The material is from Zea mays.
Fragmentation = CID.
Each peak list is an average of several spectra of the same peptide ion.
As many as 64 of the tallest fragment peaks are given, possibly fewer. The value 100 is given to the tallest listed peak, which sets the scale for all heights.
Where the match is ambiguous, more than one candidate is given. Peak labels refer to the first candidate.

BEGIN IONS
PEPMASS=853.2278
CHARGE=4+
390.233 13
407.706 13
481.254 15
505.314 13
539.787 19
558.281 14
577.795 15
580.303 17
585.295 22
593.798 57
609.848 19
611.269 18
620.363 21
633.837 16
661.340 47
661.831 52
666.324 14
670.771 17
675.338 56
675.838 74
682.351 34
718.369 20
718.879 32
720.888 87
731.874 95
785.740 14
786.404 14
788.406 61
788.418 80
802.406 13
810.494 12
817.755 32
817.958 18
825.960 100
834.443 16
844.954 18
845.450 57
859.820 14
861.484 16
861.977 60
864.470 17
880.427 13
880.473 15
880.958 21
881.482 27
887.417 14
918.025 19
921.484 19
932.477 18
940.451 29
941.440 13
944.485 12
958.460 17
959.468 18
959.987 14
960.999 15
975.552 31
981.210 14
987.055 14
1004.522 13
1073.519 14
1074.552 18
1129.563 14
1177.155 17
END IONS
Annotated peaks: 682.351: y6; 932.477: y8; 1074.552: y10; 720.888: y14++; 825.960: y16++; 861.484: y17++; 918.025: y18++; 834.443: b7; 921.484: b8; 558.281: b10++; 593.798: b11++; 675.338: b12++; 731.874: b13++; 788.418: b14++; 844.954: b15++; 880.473: b16++; 666.324: b12-H2O++; 390.233: YLL internal; 675.838: b12++ isotope
Possible sequences:
* LGYHHLISHGAYLLLAPLPGLVAAHLSTFTAR (good, 90%)
Bond coverage: 13 of 31
Stretches of unproven order: L1-I7, H9-G10, P17-L18, P19-V22, H25-L26, S27-R32